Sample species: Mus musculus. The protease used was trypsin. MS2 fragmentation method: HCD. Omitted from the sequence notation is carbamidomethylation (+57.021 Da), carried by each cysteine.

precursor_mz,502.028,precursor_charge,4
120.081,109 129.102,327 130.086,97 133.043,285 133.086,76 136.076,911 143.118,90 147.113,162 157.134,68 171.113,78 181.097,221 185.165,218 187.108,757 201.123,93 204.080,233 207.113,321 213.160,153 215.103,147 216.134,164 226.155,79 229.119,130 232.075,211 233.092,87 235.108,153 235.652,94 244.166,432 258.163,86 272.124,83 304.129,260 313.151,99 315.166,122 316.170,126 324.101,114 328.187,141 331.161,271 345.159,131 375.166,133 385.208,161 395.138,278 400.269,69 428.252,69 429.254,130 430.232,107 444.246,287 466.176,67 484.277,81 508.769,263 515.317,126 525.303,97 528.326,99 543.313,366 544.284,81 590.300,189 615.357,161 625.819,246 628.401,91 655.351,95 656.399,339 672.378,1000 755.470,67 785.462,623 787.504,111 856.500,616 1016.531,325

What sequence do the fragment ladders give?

In neutral form, the 4+ precursor at m/z 502.028 has a mass of 2004.083 Da.

y ions: C-terminus first, starting mass water plus a proton (19.018):
y1 147.113: +128.095 = K
y2 244.166: +97.053 = P
y3 400.269: +156.103 = R
y4 528.326: +128.057 = Q
y5 615.357: +87.031 = S
y6 672.378: +57.021 = G
y7 785.462: +113.084 = L/I
y8 856.500: +71.038 = A
y9 1016.531: +160.031 = C(+57.02)
Remaining mass between the last y ion and MH+: 988.56 = a gap (residues unknown)

Take a proton (1.007) as the start and read the b series from the N-terminus:
b2 216.134: +215.127 = a mass that would fit K + S
b3 331.161: +115.027 = D
b4 444.246: +113.085 = L/I
b5 543.313: +99.067 = V
b6 656.399: +113.086 = L/I
b7 755.470: +99.071 = V

Joining the ladders at b 755.470 and y 1016.531: 234.10 = a mass that would fit A + Y, or F + S, or H + P

From these steps alone: <gap 215.127>DLVLV<gap 234.10>CALGSQRPK. Each L may be isoleucine.

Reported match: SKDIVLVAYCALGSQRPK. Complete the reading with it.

215.127 = SK (calculated 215.127)
234.10 = AY (calculated 234.100)
Its calculated mass is 2004.083 Da, and the precursor gives 2004.083.

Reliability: firm, 99%
Interpreted peaks:
129.102: y_1-H2O
130.086: y_1-NH3
133.043: immonium C(cam)
136.076: immonium Y
143.118: internal VA-CO
147.113: y_1
171.113: internal VA
185.165: internal IV-CO
201.123: internal DI-CO
204.080: internal CA-CO
207.113: internal AY-CO
213.160: internal IV
216.134: b_2
226.155: y_2-H2O
229.119: internal DI
232.075: internal CA
235.108: internal AY
244.166: y_2
313.151: b_3-H2O
324.101: internal YC
328.187: internal DIV
331.161: b_3
345.159: internal CAL
395.138: internal AYC
400.269: y_3
444.246: b_4
466.176: internal AYCA
508.769: y_9++
515.317: a_5
525.303: b_5-H2O
528.326: y_4
543.313: b_5
590.300: y_10++
615.357: y_5
625.819: y_11++
628.401: a_6
655.351: y_6-NH3
656.399: b_6
672.378: y_6
755.470: b_7
785.462: y_7
856.500: y_8
1016.531: y_9